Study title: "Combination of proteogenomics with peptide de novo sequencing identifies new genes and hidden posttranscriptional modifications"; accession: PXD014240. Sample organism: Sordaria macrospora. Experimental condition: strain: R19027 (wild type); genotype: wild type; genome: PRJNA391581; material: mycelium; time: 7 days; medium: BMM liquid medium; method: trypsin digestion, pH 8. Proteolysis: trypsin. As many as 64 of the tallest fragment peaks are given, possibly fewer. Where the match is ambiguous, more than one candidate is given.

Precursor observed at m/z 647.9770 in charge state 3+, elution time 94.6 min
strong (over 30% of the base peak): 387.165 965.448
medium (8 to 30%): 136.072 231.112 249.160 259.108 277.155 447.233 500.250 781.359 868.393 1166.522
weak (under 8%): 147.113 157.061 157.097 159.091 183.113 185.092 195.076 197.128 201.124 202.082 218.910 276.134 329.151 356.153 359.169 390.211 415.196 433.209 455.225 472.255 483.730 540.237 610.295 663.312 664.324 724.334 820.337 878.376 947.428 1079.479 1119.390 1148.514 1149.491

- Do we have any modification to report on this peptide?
  Yes, the peptide has cyclisation to pyroglutamate on the N-terminus.

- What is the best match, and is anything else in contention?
  (-17.03)-QFQLYLSNPSGNYGGWK
Match confidence: very strong
Competing matches: n/a

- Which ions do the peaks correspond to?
  147.113 [y(1)]; 157.097 [int. PS-CO]; 159.091 [immonium W]; 183.113 [int. LS-H2O]; 185.092 [int. PS]; 201.124 [int. LS]; 202.082 [int. SN]; 231.112 [a(2)]; 249.160 [int. LY-CO]; 259.108 [b(2)]; 276.134 [int. FQ]; 277.155 [int. LY]; 356.153 [int. NPSG]; 359.169 [a(3)]; 387.165 [b(3)]; 390.211 [y(3)]; 447.233 [y(4)]; 472.255 [a(4)]; 500.250 [b(4)]; 610.295 [y(5)]; 663.312 [b(5)]; 724.334 [y(6)]; 781.359 [y(7)]; 868.393 [y(8)]; 947.428 [y(9)-H2O]; 965.448 [y(9)]; 1079.479 [y(10)]; 1148.514 [y(11)-H2O]; 1149.491 [y(11)-NH3]; 1166.522 [y(11)]

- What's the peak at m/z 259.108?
  The signal at m/z 259.108 is annotated b(2): the first 2 residues (QF), charge 1+.

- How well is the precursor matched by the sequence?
  Since the calculated m/z is 647.9758, the error works out to +1.8 ppm.

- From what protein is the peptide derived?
  Proteasome subunit alpha type (SMACR_06967, A0A8S8ZLQ7), residues 144 to 160.